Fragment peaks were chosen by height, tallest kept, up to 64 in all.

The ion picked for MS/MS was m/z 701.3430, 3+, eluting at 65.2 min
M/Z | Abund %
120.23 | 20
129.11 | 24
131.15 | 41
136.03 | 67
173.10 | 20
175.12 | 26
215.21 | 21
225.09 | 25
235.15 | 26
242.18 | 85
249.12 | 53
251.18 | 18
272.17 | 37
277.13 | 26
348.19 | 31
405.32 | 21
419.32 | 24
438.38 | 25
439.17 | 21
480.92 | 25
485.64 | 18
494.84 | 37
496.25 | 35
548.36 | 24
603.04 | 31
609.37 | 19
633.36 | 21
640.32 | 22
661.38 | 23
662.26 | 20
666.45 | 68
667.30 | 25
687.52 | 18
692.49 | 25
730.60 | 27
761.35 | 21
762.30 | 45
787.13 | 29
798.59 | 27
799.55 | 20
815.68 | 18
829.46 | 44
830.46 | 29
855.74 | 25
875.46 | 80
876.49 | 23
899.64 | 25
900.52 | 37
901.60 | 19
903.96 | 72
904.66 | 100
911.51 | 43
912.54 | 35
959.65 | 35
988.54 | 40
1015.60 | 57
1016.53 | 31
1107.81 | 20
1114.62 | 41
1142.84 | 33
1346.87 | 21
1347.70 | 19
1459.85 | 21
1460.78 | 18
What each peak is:
m/z 175.12: y1 +R
m/z 496.25: y4 +GTY
m/z 609.37: y5 +I
m/z 666.45: y6 +G
m/z 829.46: y7 +Y
m/z 900.52: y8 +A
m/z 1015.60: y9 +D
m/z 1114.62: y10 +V
m/z 215.21: b3^2 +[Carbamyl]-FTH
m/z 633.36: b5 +GF
m/z 761.35: b6 +Q
m/z 875.46: b7 +N
m/z 438.38: b7^2
m/z 988.54: b8 +I
m/z 494.84: b8^2
m/z 120.23: immonium F
m/z 136.03: immonium Y
m/z 667.30: y6 13C
m/z 830.46: y7 13C
m/z 876.49: b7 13C
m/z 901.60: y8 13C
m/z 1016.53: y9 13C
Top candidate: [Carbamyl]-FTHGFQNIVDAYGIGTYR, 0.40; alternatively anything else, 0.60

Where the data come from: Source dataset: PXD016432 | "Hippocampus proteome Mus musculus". Organism(s): Mus musculus. The proteins were cleaved with trypsin. Fragmentation by HCD; spectra measured on Orbitrap Fusion ETD. Fragment m/z values are accurate only to about 0.5.